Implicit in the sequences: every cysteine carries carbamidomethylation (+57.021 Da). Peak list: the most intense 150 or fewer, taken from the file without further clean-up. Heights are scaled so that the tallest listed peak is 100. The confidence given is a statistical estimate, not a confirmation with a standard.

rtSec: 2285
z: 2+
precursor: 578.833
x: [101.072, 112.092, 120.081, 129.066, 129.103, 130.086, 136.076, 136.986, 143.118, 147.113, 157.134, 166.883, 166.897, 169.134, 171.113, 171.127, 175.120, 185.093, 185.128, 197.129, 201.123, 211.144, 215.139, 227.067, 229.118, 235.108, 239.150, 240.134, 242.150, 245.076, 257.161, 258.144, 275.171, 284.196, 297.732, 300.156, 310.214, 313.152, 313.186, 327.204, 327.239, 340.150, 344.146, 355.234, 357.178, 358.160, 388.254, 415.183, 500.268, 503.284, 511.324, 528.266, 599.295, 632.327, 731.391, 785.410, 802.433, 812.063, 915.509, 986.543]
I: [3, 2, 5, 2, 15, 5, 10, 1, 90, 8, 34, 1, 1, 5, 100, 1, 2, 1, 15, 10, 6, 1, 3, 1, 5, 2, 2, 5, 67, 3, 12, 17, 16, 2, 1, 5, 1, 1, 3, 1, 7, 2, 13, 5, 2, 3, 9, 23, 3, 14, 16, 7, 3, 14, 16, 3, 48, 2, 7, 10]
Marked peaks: [(171.113, "b2"), (143.118, "a2"), (242.150, "b3"), (802.433, "y7"), (157.134, "internal-AI-CO"), (415.183, "internal-AVED"), (258.144, "y2-NH3"), (731.391, "y6"), (275.171, "y2"), (129.103, "y1-H2O"), (185.128, "internal-AI"), (632.327, "y5"), (503.284, "y4"), (344.146, "internal-VED"), (257.161, "y2-H2O"), (986.543, "y9"), (388.254, "y3"), (147.113, "y1"), (327.239, "a4"), (915.509, "y8"), (201.123, "internal-VE-CO"), (229.118, "internal-VE"), (130.086, "y1-NH3"), (355.234, "b4"), (300.156, "internal-AVE"), (358.160, "internal-EDI"), (245.076, "internal-ED"), (785.410, "y7-NH3"), (101.072, "immonium Q"), (284.196, "internal-VAI"), (357.178, "internal-DIQ"), (340.150, "internal-EDI-H2O"), (227.067, "internal-ED-H2O")]
Interpretation: AVAIAVEDIQK (99%)
Formula: C51H89N13O17; Monoisotopic mass: 1155.6499 Da; Intensity explained: 86%; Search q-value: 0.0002; Protein: Chaperonin GroEL (groEL, S5ZQ70); Measured neutral mass: 1155.651 Da; Order not shown by the fragments: A1-V2

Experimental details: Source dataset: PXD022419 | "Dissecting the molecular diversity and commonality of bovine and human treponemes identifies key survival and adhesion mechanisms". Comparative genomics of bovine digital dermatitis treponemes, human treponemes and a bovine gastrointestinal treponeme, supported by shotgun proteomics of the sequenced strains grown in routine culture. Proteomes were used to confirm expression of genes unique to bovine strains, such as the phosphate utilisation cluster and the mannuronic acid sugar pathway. Conditions of this sample: organism: Treponema pedis; material: cell pellet. The peptides result from digestion with trypsin. Instrument used: Q Exactive.